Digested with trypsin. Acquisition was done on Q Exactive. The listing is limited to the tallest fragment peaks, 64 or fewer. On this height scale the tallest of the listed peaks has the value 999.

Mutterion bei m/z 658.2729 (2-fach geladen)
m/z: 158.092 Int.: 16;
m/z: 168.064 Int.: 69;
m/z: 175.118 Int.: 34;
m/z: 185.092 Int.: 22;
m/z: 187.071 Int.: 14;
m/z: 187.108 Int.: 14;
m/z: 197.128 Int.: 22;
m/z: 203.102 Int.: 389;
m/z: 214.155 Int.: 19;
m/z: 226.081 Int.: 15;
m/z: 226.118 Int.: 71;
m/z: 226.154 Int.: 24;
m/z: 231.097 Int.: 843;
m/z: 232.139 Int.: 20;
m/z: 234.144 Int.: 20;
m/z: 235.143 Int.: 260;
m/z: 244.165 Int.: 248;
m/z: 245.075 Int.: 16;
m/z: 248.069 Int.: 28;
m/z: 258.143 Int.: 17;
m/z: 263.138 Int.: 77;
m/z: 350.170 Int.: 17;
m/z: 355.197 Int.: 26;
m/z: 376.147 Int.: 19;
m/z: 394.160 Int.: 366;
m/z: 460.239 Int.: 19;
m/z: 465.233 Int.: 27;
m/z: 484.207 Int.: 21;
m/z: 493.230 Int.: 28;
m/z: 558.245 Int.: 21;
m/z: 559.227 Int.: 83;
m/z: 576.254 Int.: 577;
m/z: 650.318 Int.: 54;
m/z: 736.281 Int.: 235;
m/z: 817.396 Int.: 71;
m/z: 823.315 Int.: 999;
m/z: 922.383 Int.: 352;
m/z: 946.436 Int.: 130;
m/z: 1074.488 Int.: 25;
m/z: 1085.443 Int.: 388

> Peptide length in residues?
Its length is 11 residues.

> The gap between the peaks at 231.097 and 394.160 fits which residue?
The residue mass of tyrosine (Y) is 163.063, which matches the gap of 163.063.

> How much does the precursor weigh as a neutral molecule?
Result 1314.531 Da; calc: (m/z − 1.00728) × 2.

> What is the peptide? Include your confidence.
TEYVSC(cam)PSC(cam)GR (high, 99%)

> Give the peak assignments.
158.092: y1-NH3 | 175.118: y1 | 185.092: internal-PS | 187.108: internal-VS | 203.102: a2 | 231.097: b2 | 232.139: y2 | 235.143: internal-YV-CO | 248.069: internal-SC(cam) | 263.138: internal-YV | 350.170: internal-YVS | 376.147: b3-H2O | 394.160: b3 | 465.233: a4 | 493.230: b4 | 558.245: y5-H2O | 559.227: y5-NH3 | 576.254: y5 | 736.281: y6 | 823.315: y7 | 922.383: y8 | 1085.443: y9